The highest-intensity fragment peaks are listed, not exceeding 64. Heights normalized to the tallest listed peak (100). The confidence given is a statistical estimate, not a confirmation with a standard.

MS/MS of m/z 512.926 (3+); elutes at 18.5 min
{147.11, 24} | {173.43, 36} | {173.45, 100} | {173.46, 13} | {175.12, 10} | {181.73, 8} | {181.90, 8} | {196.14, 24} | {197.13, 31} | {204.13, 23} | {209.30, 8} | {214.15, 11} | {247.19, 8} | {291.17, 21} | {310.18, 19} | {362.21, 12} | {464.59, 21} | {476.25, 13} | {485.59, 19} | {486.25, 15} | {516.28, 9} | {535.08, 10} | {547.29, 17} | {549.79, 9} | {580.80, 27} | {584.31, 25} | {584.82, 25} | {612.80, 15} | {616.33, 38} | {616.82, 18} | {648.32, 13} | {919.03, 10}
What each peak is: 147.11 -> y1 +K, 204.13 -> y2 +G, 291.17 -> y3 +S, 362.21 -> y4 +A, 476.25 -> y5 +N, 547.29 -> y6 +A, 612.80 -> y12²⁺, 648.32 -> y13²⁺ +A, 580.80 -> y12-CH4SO²⁺, 214.15 -> a2
Putative peptide: QLAGM[Oxidation]RGLM[Oxidation]ANASGK
Chance of being right: 0.99
Other contenders: nothing close
Mods: oxidation on M5 and oxidation on M9
Calculated monoisotopic mass: 1535.7548 Da
Share of listed intensity explained: 27%
Backbone bonds with an ion: 8 of 14
Protein: DNA-directed RNA polymerase subunit beta' (rpoC, Q18CF3)
Position in protein: 715-729
Organism: Clostridioides difficile
Order taken from the database: Q1-L2, G4-M9

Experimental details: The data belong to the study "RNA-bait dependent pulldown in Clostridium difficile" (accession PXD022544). Taxonomy: Clostridioides difficile 630. RNA-binding proteins of Clostridium difficile strain 630 were captured from cell lysate with biotinylated bait RNAs on streptavidin beads and identified by mass spectrometry. Sample details: strain: 630; material: cell lysate; extract: RNA-bait pull-down eluate (streptavidin beads). Enzyme: trypsin. Peptides were fragmented with HCD and the spectra were recorded on Orbitrap Fusion.